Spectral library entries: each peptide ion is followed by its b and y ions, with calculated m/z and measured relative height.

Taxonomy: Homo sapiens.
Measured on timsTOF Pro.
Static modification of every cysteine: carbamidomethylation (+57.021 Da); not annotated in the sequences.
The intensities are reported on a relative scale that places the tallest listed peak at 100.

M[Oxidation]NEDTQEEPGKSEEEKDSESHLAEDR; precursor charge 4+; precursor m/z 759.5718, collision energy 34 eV
262.086/39 b2,
290.146/54 y2,
391.128/100 b3,
414.204/60 y7^2+,
419.188/63 y3,
490.226/65 y4,
506.155/36 b4,
579.755/45 y10^2+,
603.310/50 y5,
607.203/25 b5,
708.323/41 y12^2+,
735.261/33 b6,
740.369/29 y6,
772.845/47 y13^2+,
827.401/28 y7,
864.304/45 b7,
880.882/44 y15^2+,
993.347/19 b8,
1021.967/58 y18^2+,
1043.475/26 y9,
1086.488/74 y19^2+,
1158.502/50 y10

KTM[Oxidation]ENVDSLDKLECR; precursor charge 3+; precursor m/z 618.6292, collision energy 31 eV
335.150/29 y2,
353.189/23 y5^2+,
377.185/10 b3,
410.703/62 y6^2+,
461.203/24 b8^2+,
464.192/41 y3,
467.245/33 y7^2+,
506.228/14 b4,
510.761/42 y8^2+,
568.274/38 y9^2+,
577.276/85 y4,
617.808/29 y10^2+,
620.271/19 b5,
674.830/27 y11^2+,
695.848/23 b12^2+,
705.371/100 y5,
719.339/29 b6,
739.351/11 y12^2+,
760.369/22 b13^2+,
812.869/30 y13^2+,
820.398/31 y6,
834.366/22 b7,
840.384/5 b14^2+,
863.393/46 y14^2+,
921.398/5 b8,
933.482/43 y7,
1020.514/20 y8,
1034.482/17 b9,
1135.541/11 y9,
1149.509/11 b10,
1234.610/19 y10

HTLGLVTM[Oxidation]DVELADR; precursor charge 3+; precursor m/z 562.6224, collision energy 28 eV
361.183/13 y3,
361.713/57 b7^2+,
409.219/34 b4,
435.231/44 b8^2+,
474.267/70 y4,
482.724/9 y8^2+,
522.303/100 b5,
533.248/91 y9^2+,
603.310/96 y5,
621.372/39 b6,
702.378/64 y6,
722.420/47 b7,
724.377/59 y13^2+,
817.405/65 y7,
869.455/34 b8,
964.440/41 y8,
984.482/32 b9,
1065.488/20 y9

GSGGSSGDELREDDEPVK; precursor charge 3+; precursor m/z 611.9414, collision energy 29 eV
346.136/64 b5,
472.277/86 y4,
701.328/27 y12^2+,
702.330/38 y6,
744.844/46 y13^2+,
788.360/66 y14^2+,
816.871/52 y15^2+,
845.382/100 y16^2+

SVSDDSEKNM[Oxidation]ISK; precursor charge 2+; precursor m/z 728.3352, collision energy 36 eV
234.145/100 y2,
389.167/51 b4,
494.264/45 y4,
504.194/69 b5,
591.226/55 b6,
608.307/58 y5,
736.402/44 y6,
848.363/13 b8,
865.445/61 y7,
952.477/79 y8,
962.406/30 b9,
1067.504/78 y9,
1182.531/70 y10,
1222.526/29 b11,
1269.563/55 y11

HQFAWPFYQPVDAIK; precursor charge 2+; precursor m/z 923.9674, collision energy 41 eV
260.197/25 y2,
266.125/37 b2,
331.234/16 y3,
413.193/11 b3,
446.261/11 y4,
484.230/80 b4,
545.329/23 y5,
642.382/66 y6,
670.310/100 b5,
767.362/12 b6,
770.441/10 y7,
914.431/3 b7,
933.504/7 y8,
1077.494/13 b8,
1080.572/9 y9,
1177.625/28 y10,
1205.553/27 b9,
1363.704/11 y11,
1434.742/14 y12,
1516.701/6 b12,
1581.810/6 y13